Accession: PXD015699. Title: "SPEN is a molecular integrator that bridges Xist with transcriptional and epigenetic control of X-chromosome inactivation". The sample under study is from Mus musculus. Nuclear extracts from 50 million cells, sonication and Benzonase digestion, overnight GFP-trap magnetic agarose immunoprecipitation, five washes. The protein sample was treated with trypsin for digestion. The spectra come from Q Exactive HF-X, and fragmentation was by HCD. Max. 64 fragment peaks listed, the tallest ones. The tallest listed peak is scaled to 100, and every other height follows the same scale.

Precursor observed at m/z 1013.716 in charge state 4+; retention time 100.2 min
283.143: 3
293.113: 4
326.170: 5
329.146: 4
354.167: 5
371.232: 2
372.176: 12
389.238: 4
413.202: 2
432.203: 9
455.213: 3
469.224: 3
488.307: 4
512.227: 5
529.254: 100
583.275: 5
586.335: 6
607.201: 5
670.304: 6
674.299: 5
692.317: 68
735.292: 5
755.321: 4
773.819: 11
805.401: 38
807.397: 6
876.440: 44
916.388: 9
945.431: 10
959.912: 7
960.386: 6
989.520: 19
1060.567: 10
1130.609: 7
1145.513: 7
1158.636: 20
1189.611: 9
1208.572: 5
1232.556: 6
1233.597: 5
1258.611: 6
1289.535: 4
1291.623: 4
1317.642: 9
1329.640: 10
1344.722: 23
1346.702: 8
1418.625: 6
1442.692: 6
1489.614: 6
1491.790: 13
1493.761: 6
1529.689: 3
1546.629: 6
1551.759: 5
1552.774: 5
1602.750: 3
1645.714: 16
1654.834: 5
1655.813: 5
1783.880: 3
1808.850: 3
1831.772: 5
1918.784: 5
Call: MSDSADKPIDNDAEGVWSPDIEQSFQEALAIYPPCGR
Certainty: very high, 99%
Runners-up: none found
Molecular formula: C175H263N45O62S2; Organism: Mus musculus; Neutral mass: 4050.835 Da
Ion assignments: 326.170 (internal PID), 329.146 (internal QEA), 413.202 (internal SPDI), 432.203 (y4), 455.213 (internal PDIE), 512.227 (y5-NH3), 529.254 (y5), 583.275 (internal PDIEQ), 607.201 (b6), 670.304 (internal PDIEQS), 692.317 (y6), 735.292 (b7), 773.819 (b15++), 805.401 (y7), 876.440 (y8), 916.388 (b17++), 945.431 (b9), 959.912 (b18++), 989.520 (y9), 1060.567 (y10), 1189.611 (y11), 1289.535 (b12), 1317.642 (y12), 1489.614 (b14), 1546.629 (b15), 1551.759 (y14), 1552.774 (y14 iso1), 1645.714 (b16), 1808.850 (y16), 1831.772 (b17), 1918.784 (b18)
Likely interfering peptide: EIEYFWSNIEQVVEIK, charge 2, m/z 1013.51; its peaks: 372.176 (b3), 389.238 (y3), 488.307 (y4), 1158.636 (y10), 1491.790 (y12), 1654.834 (y13), 1783.880 (y14)